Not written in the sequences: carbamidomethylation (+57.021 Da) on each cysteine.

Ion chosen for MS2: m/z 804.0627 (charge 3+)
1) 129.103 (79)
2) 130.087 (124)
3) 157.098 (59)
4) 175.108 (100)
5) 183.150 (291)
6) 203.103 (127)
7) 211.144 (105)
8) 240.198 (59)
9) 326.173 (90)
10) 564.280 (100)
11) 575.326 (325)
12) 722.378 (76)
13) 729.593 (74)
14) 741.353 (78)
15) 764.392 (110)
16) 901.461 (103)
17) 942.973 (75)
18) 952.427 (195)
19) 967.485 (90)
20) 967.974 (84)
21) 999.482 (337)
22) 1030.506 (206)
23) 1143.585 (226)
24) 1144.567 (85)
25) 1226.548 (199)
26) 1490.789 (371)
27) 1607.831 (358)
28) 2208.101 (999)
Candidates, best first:
#1 TTPLDSM(+15.99)GTPHILEHTVLCGSK 0.90
Calculated monoisotopic mass: 2409.1668 Da
Mass error: -0.2 ppm
Bonds covered: 8 of 21
Neutral mass: 2409.166 Da
Peaks accounted for:
2208.101 y20
1490.789 y13
999.482 y18++
183.150 PL-CO internal
1143.585 y10
1030.506 y9
203.103 b2
130.087 y1-NH3
764.392 y7
211.144 PL internal
901.461 y8
175.108 a2
564.280 y5
326.173 PLD internal
967.485 y18-CH4SO++
129.103 y1-H2O

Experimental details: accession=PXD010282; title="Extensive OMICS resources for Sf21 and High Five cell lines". The study's record names Spodoptera frugiperda and Trichoplusia ni. Recorded for this sample: strain: High Five; material: cells; extract: tryptic peptides, high pH reversed-phase prefractionated; method: MaxQuant Andromeda peak list, HCD FTMS. Proteins were digested with trypsin. Processing: isotope clusters collapsed and converted to charge 1; other peaks left as measured.